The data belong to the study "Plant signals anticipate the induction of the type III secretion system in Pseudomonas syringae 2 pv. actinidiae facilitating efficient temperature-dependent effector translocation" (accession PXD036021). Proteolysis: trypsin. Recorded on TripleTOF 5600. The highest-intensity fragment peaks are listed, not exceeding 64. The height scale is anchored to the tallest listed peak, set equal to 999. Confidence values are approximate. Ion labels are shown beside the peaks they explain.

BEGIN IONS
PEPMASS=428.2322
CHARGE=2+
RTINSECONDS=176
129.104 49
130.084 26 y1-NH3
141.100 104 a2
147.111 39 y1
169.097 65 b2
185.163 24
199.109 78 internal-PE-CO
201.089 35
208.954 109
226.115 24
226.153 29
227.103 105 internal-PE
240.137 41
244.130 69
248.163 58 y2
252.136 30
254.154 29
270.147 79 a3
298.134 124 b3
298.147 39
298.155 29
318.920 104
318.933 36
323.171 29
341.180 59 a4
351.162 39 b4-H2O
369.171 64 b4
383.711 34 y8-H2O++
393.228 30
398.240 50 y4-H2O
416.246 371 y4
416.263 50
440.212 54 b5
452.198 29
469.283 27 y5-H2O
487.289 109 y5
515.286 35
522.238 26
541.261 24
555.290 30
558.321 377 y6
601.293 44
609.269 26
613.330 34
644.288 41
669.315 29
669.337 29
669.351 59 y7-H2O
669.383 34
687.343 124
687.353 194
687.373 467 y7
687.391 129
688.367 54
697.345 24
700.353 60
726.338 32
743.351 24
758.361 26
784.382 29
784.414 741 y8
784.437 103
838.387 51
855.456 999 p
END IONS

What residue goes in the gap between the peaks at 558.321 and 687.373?
Peak-to-peak difference 129.052; matches glutamate (E), residue mass 129.043.

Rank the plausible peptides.
* APEAAPATK (99%)

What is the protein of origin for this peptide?
Lipoprotein (YA0595_07460, A0AAW4DWL5), residues 78 to 86 (shared; other genes: 5).

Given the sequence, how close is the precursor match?
The m/z calculates to 428.2322, so the error is +0.1 ppm.

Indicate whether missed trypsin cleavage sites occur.
Count: 0.